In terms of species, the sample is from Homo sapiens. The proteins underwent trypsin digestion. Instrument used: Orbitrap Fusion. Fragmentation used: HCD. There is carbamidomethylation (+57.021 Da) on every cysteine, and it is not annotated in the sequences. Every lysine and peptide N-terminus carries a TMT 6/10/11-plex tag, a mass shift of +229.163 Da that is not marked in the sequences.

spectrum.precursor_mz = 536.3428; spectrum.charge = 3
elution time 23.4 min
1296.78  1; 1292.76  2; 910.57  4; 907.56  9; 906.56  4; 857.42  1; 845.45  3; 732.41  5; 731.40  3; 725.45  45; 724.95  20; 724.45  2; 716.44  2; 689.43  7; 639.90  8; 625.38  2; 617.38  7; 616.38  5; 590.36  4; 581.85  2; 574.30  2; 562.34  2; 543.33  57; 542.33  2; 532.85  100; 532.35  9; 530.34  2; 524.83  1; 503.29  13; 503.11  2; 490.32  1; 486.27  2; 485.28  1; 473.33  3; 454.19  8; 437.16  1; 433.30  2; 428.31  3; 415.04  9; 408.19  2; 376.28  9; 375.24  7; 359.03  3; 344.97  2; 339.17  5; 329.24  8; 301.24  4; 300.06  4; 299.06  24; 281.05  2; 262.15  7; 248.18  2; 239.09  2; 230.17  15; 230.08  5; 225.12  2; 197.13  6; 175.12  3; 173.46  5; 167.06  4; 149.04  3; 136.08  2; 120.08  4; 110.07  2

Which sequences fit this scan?
VVDPFSKK [95%]

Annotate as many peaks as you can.
imm. F 120.08, whole tag 230.17, a1 301.24, b1 329.24, y1 376.28, b2 428.31, parent-H2O+++ 530.34, y5++ 532.85, b3 543.33, y6-NH3++ 581.85, y6++ 590.36, b7++ 616.38, y7++ 639.90

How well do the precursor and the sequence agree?
Calc. m/z 536.3427, error +0.2 ppm.